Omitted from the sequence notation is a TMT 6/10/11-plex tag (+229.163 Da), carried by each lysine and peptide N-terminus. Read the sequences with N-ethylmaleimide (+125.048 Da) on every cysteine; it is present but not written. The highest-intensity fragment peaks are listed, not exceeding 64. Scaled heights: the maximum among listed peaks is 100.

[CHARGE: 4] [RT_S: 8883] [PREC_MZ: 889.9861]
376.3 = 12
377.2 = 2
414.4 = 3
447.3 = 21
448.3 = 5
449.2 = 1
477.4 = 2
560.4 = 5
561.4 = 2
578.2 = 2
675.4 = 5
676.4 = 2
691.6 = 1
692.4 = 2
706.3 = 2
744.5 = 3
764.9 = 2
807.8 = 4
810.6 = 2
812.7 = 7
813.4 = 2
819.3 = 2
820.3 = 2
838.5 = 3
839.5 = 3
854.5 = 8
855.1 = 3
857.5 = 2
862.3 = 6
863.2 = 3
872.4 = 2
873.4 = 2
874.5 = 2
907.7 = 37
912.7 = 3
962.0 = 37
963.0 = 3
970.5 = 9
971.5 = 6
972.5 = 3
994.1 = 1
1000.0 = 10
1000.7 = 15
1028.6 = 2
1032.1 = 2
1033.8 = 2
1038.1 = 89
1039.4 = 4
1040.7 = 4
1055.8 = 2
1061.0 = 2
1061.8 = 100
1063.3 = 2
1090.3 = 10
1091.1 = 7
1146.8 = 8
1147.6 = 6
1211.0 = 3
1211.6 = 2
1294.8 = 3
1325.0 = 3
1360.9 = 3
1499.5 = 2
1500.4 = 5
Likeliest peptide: ALPGDSSLPTDVQLVTQQVIQCAYDIAK
Confidence in the match: fairly high, 90%
Alternatives: none
Mods: only the fixed ones; Molecular formula: C152[13C]8H260N36[15N]2O50S; Backbone bonds with an ion: 12 of 27; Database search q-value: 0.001; From protein: ARF GTPase-activating protein GIT2 (Git2, Q9JLQ2); Residues whose order the peaks leave open: A1-L2, P3-S7, P9-T16, Q21-A23
What each peak is: y1 (376.3) | y1 isotope (377.2) | b2 (414.4) | y2 (447.3) | y2 isotope (448.3) | y3 (560.4) | y3 isotope (561.4) | y4 (675.4) | y4 isotope (676.4) | y5 (838.5) | b7 (857.5) | b16 2+ (912.7) | b8 (970.5) | b8 isotope (971.5) | b18 2+ (1040.7) | b19 2+ (1090.3) | b20 2+ (1146.8)

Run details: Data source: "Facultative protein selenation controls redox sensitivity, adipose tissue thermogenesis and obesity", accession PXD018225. Sample source (organism): Mus musculus. Tissue homogenized with TCEP and iodoacetamide or NEM alkylation, LysC/trypsin digestion, C18 SPE; nanoLC C18 180 min gradient, data-dependent MS/MS on Orbitrap (Fusion/Velos), some experiments with TMT SPS-MS3 quantitation. Protease used: trypsin. Measured on LTQ Orbitrap Velos (CID). Fragment m/z values are accurate only to about 0.5.